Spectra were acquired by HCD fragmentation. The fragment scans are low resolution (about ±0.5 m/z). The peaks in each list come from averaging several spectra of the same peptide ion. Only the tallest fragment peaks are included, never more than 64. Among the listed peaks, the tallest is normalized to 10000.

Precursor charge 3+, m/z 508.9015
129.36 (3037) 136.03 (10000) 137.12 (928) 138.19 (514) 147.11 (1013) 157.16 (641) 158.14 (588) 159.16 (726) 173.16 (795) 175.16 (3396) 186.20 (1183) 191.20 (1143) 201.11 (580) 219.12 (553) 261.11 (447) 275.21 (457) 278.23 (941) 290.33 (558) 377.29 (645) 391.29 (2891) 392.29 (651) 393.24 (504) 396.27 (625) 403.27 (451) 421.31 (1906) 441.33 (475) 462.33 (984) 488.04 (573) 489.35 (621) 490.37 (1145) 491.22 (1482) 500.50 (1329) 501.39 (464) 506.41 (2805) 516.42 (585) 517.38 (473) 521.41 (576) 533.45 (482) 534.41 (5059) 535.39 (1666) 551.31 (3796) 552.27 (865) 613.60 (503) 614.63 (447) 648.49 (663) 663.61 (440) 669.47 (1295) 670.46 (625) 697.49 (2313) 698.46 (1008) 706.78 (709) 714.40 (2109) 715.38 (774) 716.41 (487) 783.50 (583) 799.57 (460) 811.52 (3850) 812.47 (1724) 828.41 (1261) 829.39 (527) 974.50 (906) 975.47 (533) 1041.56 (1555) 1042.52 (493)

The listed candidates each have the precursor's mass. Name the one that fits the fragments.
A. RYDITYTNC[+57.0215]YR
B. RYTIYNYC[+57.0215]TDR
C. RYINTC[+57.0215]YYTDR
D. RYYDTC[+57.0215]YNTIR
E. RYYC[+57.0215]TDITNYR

Option: B; peptide: RYTIYNYC[+57.0215]TDR. How many b and y ions does each candidate match? 3 for A, 12 for B, 5 for C, 3 for D and 5 for E.

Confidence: secure
Peak identities:
m/z 175.16: y1
m/z 290.33: y2
m/z 391.29: y3
m/z 551.31: y4
m/z 714.40: y5
m/z 828.41: y6
m/z 421.31: b3
m/z 534.41: b4
m/z 697.49: b5
m/z 811.52: b6
m/z 157.16: y1-H2O
m/z 403.27: b3-H2O
m/z 516.42: b4-H2O
m/z 129.36: a1
m/z 506.41: a4
m/z 974.50: b7 or y7-NH3
m/z 136.03: imm Y
m/z 392.29: y3+i
m/z 535.39: b4+i
m/z 552.27: y4+i
m/z 698.46: b5+i
m/z 715.38: y5+i
m/z 812.47: b6+i
m/z 829.39: y6+i